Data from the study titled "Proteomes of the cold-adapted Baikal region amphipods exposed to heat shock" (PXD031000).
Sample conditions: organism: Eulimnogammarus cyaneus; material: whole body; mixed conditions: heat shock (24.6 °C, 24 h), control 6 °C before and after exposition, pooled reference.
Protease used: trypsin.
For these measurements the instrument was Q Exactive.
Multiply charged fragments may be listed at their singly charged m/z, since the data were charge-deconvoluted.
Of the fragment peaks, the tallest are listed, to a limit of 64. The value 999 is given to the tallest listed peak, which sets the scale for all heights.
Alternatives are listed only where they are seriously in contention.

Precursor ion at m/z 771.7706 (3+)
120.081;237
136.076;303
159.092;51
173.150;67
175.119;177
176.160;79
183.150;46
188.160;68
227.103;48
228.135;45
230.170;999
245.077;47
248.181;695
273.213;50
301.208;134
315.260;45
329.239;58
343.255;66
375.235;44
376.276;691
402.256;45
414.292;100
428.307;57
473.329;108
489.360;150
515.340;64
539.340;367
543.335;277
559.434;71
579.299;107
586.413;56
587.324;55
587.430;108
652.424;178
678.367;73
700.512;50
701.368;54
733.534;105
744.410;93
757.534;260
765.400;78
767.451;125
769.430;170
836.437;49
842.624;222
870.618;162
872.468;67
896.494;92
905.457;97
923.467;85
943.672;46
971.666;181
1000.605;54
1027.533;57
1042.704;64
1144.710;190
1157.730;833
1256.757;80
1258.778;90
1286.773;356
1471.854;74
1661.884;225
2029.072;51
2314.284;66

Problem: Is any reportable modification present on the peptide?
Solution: Yes, namely a TMT 6/10/11-plex tag on the N-terminus, a TMT 6/10/11-plex tag on K1 and a TMT 6/10/11-plex tag on K14.

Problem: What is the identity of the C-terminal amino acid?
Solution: K, lysine.

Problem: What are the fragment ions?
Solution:
- y1 +K(tmt), 376.28
- y2 +Y, 539.34
- y3 +I, 652.42
- b1 +(tmt)-K(tmt), 587.43
- b2 +L, 700.51
- b3 +G, 757.53
- b4 +I, 870.62
- b5 +T, 971.67
- b6 +A, 1042.70
- b7 +D, 1157.73
- b11, 1661.88
- a1, 559.43
- a4, 842.62
- a5, 943.67
- imm. Y, 136.08
- whole tag, 230.17

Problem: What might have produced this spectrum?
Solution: (tmt)-K(tmt)LGITADDMEEIYK(tmt)
ID confidence: secure

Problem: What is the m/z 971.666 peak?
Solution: m/z 971.666 = b5; the first 5 residues (KLGIT), charge 1+.

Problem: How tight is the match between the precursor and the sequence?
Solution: The calculated m/z comes out at 771.7708, for an error of -0.3 ppm.

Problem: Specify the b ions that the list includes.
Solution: b1, b2, b3, b4, b5, b6, b7 and b11.